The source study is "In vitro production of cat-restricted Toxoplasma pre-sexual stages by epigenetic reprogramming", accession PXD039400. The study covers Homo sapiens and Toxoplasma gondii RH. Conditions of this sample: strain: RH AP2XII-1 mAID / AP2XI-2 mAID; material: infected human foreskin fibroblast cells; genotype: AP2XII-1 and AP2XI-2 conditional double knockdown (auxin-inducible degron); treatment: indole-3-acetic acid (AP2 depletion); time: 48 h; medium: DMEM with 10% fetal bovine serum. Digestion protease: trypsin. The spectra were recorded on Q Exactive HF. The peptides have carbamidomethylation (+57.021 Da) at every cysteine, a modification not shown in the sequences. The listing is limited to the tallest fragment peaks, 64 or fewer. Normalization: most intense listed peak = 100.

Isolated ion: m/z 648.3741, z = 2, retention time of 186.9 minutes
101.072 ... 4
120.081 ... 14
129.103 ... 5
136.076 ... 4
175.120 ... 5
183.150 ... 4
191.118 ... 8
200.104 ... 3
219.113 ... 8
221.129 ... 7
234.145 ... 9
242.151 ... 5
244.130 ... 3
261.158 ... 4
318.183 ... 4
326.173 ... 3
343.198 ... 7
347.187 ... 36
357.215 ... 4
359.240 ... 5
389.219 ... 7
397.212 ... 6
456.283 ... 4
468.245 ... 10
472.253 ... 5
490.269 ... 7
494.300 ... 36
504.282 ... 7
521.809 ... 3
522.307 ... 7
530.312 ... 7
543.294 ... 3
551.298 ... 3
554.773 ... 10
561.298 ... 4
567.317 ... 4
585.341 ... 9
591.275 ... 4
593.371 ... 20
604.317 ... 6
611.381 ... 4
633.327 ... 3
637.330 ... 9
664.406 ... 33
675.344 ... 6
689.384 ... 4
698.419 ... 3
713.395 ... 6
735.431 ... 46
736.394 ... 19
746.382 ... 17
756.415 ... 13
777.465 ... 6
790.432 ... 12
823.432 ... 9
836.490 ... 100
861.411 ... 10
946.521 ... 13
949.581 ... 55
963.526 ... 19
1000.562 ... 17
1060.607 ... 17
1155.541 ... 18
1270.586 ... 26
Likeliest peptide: FAQLTAAVFLSK [very high, 99%]
Mods: none
Calculated mass: 1294.7285 Da
Intensity explained: 47%
Protein match: Glucosephosphate-mutase GPM2 (BN1205_009980, B9PVD0)
Protein's organism: Toxoplasma gondii
Measured neutral mass: 1294.734 Da
Order not fixed by the main ion series: F1-A2, F9-L10, S11-K12
Peaks accounted for:
101.072 ... 4 (immonium Q)
120.081 ... 14 (immonium F)
129.103 ... 5 (y1-H2O)
136.076 ... 4 (unassigned)
175.120 ... 5 (unassigned)
183.150 ... 4 (unassigned)
191.118 ... 8 (a2)
200.104 ... 3 (internal AQ)
219.113 ... 8 (b2)
221.129 ... 7 (unassigned)
234.145 ... 9 (y2)
242.151 ... 5 (internal QL)
244.130 ... 3 (internal TAA)
261.158 ... 4 (internal FL)
318.183 ... 4 (internal AVF)
326.173 ... 3 (unassigned)
343.198 ... 7 (internal QLT)
347.187 ... 36 (unassigned)
357.215 ... 4 (internal LTAA)
359.240 ... 5 (unassigned)
389.219 ... 7 (internal AAVF)
397.212 ... 6 (unassigned)
456.283 ... 4 (unassigned)
468.245 ... 10 (unassigned)
472.253 ... 5 (unassigned)
490.269 ... 7 (unassigned)
494.300 ... 36 (y4)
504.282 ... 7 (unassigned)
521.809 ... 3 (unassigned)
522.307 ... 7 (unassigned)
530.312 ... 7 (y10-H2O++)
543.294 ... 3 (b5-H2O)
551.298 ... 3 (unassigned)
554.773 ... 10 (unassigned)
561.298 ... 4 (b5)
567.317 ... 4 (unassigned)
585.341 ... 9 (unassigned)
591.275 ... 4 (unassigned)
593.371 ... 20 (y5)
604.317 ... 6 (unassigned)
611.381 ... 4 (unassigned)
633.327 ... 3 (unassigned)
637.330 ... 9 (unassigned)
664.406 ... 33 (y6)
675.344 ... 6 (unassigned)
689.384 ... 4 (unassigned)
698.419 ... 3 (unassigned)
713.395 ... 6 (unassigned)
735.431 ... 46 (unassigned)
736.394 ... 19 (unassigned)
746.382 ... 17 (unassigned)
756.415 ... 13 (unassigned)
777.465 ... 6 (unassigned)
790.432 ... 12 (unassigned)
823.432 ... 9 (unassigned)
836.490 ... 100 (y8)
861.411 ... 10 (unassigned)
946.521 ... 13 (unassigned)
949.581 ... 55 (y9)
963.526 ... 19 (unassigned)
1000.562 ... 17 (unassigned)
1060.607 ... 17 (y10-NH3)
1155.541 ... 18 (unassigned)
1270.586 ... 26 (unassigned)